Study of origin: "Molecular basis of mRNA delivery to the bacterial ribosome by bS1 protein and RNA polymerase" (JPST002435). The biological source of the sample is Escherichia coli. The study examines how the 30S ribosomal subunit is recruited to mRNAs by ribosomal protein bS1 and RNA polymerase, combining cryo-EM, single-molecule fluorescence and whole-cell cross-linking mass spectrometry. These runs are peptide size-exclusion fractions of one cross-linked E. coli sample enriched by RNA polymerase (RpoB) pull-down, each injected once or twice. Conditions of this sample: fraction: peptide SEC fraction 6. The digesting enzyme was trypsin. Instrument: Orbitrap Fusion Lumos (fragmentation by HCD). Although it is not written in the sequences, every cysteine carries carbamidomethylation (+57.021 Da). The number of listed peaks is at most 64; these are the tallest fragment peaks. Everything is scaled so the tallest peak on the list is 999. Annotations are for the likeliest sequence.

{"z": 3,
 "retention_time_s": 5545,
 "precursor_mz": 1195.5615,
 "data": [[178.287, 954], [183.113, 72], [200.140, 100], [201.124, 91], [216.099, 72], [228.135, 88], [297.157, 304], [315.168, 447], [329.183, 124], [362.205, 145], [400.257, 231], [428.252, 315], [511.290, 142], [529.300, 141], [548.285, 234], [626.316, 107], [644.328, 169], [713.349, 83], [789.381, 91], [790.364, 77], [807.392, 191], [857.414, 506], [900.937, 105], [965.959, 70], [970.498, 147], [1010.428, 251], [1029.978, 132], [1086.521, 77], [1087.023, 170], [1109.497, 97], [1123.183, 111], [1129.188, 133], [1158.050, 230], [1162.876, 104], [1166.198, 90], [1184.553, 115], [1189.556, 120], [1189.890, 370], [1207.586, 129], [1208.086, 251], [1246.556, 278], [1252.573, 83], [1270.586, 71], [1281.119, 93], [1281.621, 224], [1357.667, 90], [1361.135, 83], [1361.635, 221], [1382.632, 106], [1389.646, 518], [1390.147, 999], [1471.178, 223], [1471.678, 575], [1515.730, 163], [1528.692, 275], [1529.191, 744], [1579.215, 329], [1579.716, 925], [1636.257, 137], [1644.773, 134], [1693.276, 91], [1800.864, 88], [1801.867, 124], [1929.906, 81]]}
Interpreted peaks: [(183.113, "b2-18"), (200.140, "internal-NL-28"), (201.124, "b2"), (216.099, "internal-TN"), (228.135, "internal-NL"), (297.157, "b3-18"), (315.168, "b3"), (329.183, "internal-TNL"), (362.205, "y3"), (400.257, "a4"), (428.252, "b4"), (511.290, "b5-18"), (529.300, "b5"), (548.285, "y4"), (626.316, "b6-18"), (644.328, "b6"), (789.381, "b7-18"), (790.364, "b7-17"), (807.392, "b7"), (900.937, "y16^2+"), (1010.428, "y8"), (1029.978, "y18^2+"), (1086.521, "y19^2+"), (1087.023, "y19^2+ iso1"), (1109.497, "y9"), (1158.050, "y20^2+"), (1189.556, "p-18^3+"), (1189.890, "p-17^3+"), (1207.586, "y21^2+"), (1208.086, "y21^2+ iso1"), (1246.556, "y10"), (1252.573, "b11-18"), (1270.586, "b11"), (1281.119, "y22^2+"), (1281.621, "y22^2+ iso1"), (1361.135, "y23^2+"), (1361.635, "y23^2+ iso1"), (1389.646, "y24^2+"), (1390.147, "y24^2+ iso1"), (1471.178, "y25^2+"), (1471.678, "y25^2+ iso1"), (1515.730, "y13"), (1528.692, "y26^2+"), (1529.191, "y26^2+ iso1"), (1579.215, "y27^2+"), (1579.716, "y27^2+ iso1"), (1644.773, "y14"), (1800.864, "y16"), (1801.867, "y16 iso1"), (1929.906, "y17")]
What it could be:
* VTNLTDYGCFVE(me)IEEGVEGLVHVSEMDWTNK | good, 90%
Chemical formula: C157H238N38O54S2
Calculated mass: 3583.6487 Da
Error: +3.9 ppm
Share of listed intensity explained: 81%
Protein's organism: Escherichia coli
Order not shown by the fragments: V1-T2, G16-V17, G19-V21, S24-D27, T29-K31